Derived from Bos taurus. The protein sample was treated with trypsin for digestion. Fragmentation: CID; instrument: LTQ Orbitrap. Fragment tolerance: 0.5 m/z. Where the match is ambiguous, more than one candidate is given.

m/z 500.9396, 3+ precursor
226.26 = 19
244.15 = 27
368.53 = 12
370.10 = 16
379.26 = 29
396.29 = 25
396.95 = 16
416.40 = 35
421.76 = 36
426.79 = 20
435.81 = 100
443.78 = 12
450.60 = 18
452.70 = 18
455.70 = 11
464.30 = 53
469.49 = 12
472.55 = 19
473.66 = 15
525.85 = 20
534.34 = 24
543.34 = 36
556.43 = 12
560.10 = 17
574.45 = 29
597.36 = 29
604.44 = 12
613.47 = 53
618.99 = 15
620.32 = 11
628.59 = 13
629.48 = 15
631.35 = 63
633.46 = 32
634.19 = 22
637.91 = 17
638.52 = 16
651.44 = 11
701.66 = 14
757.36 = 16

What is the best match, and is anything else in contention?
* RVGGVQC(cam)LGGTGALR: 0.99

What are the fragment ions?
370.10,b_4 or b_7-H2O++
379.26,b_7++
416.40,y_4
435.81,b_8++
452.70,y_9++
464.30,b_9++
469.49,b_5
543.34,b_11++
574.45,y_6
597.36,b_6
631.35,y_7
757.36,b_7